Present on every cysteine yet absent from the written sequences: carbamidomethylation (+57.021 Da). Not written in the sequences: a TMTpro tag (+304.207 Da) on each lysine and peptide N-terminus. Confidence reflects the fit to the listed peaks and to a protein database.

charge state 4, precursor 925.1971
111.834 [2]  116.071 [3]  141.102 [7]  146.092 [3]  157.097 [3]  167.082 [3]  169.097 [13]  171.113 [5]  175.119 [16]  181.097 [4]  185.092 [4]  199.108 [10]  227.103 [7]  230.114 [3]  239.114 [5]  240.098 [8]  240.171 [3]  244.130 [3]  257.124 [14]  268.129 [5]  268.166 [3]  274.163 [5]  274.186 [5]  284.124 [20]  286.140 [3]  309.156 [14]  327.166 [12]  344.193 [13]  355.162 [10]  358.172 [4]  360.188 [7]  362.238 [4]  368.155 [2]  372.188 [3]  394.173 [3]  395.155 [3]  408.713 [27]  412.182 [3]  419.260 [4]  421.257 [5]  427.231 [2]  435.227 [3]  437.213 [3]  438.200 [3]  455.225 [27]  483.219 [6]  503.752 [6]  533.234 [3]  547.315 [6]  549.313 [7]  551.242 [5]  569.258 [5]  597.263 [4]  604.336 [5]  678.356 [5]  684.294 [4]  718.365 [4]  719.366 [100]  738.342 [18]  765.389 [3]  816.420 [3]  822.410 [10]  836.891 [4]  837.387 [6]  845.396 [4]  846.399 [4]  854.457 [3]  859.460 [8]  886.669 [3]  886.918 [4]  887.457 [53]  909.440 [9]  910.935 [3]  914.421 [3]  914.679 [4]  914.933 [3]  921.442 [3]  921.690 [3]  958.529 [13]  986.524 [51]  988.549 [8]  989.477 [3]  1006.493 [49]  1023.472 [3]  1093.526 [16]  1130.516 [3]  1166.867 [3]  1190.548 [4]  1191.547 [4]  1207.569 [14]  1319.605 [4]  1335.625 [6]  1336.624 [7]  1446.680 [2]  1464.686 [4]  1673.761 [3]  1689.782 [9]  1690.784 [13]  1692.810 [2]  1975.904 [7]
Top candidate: GGQGDPAVPTQQPADPSTPEQQNSPSGSEQFVR
Estimated probability: 99%
Theoretical neutral mass: 3696.7577 Da; Error: +0.4 ppm; Matched intensity: 76%; Backbone bonds with an ion: 21 of 32
Fragment assignments: b5 at 719.366, b7 at 887.457, b8 at 986.524, y9 at 1006.493, y8^2 at 455.225, DPA internal at 284.124, y1 at 175.119, y10 at 1093.526, y11 at 1207.569, QQ internal at 257.124, PTQ-H2O internal at 309.156, y15 13C at 1690.784, PA internal at 169.097, a8 at 958.529, PTQ internal at 327.166, PT internal at 199.108, PEQ internal at 355.162, y7 at 822.410, y15 at 1689.782, y8 at 909.440, a7 at 859.460, y4 at 549.313, PA-CO internal at 141.102, y12 13C at 1336.624, PE internal at 227.103, b3 at 547.315, y12 at 1335.625, y15-NH3^2 13C at 837.387, PEQQ internal at 483.219, y9^2 at 503.752, y2 at 274.186, AV internal at 171.113, y5 at 678.356, b4 at 604.336, y3 at 421.257, PADPST internal at 569.258, PST-H2O internal at 268.129, y11-NH3 13C at 1191.547, TQQ internal at 358.172, b2 at 419.260, y11-NH3 at 1190.548, PEQQNS internal at 684.294, y15-NH3^2 at 836.891, PT-H2O internal at 181.097, PEQQN internal at 597.263, PS internal at 185.092, b1 at 362.238, y15^2 at 845.396, y16-H2O^2 at 886.918, y9-NH3 at 989.477, b6 at 816.420, PS-H2O internal at 167.082, TQ internal at 230.114, y6 at 765.389, PST internal at 286.140, QPAD internal at 412.182, PS-CO internal at 157.097, PAV internal at 268.166

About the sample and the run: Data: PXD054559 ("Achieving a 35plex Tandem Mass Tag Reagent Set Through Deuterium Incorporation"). This sample is of Homo sapiens origin. The sample: material: cells. Protein cleavage by trypsin. Which fragmentation method? HCD.